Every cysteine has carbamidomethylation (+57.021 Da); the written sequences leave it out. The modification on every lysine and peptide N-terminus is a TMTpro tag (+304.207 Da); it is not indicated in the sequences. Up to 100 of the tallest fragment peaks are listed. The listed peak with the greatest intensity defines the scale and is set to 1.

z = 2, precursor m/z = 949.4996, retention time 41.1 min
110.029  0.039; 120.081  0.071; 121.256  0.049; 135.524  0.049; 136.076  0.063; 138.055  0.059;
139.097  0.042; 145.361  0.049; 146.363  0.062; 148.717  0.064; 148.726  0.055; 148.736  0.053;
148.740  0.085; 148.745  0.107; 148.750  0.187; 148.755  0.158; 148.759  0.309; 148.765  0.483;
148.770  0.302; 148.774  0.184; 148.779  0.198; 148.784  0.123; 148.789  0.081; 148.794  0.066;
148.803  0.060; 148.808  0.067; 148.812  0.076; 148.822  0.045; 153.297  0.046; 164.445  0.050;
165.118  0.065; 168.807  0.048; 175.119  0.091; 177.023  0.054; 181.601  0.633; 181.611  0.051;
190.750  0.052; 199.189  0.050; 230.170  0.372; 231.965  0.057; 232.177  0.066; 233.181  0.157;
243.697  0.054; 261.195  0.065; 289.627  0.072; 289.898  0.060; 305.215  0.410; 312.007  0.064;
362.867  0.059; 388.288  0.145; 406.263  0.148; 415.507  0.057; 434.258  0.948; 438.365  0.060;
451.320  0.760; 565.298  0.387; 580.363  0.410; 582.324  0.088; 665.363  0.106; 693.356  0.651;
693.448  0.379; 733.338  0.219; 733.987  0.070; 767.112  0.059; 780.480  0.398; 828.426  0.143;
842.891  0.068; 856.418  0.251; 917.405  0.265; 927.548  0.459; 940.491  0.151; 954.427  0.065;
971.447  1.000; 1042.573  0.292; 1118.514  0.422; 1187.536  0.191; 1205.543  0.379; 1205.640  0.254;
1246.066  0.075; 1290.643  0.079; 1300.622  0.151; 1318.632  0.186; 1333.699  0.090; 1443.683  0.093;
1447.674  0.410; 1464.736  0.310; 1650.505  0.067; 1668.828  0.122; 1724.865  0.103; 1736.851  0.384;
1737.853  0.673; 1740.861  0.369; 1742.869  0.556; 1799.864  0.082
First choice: EMQYDFSLEK, 99%
Error: +3.1 ppm
Bond coverage: 9 of 9
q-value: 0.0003
Explained peaks:
* 120.081 = Imm-F
* 136.076 = Imm-Y
* 305.215 = cleaved tag
* 406.263 = a1
* 434.258 = b1
* 451.320 = y1
* 565.298 = b2
* 580.363 = y2
* 665.363 = a3
* 693.356 = b3
* 693.448 = y3
* 780.480 = y4
* 828.426 = a4
* 856.418 = b4
* 927.548 = y5
* 940.491 = p-H2O²⁺
* 954.427 = b5-NH3
* 971.447 = b5
* 1042.573 = y6
* 1118.514 = b6
* 1187.536 = b7-H2O
* 1205.543 = b7
* 1205.640 = y7
* 1290.643 = a8
* 1300.622 = b8-H2O
* 1318.632 = b8
* 1333.699 = y8
* 1447.674 = b9
* 1464.736 = y9

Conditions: The specimen is from Mus musculus. Protein digestion was performed with trypsin. The peptide ions were fragmented by HCD; the mass spectrometer was Orbitrap Eclipse.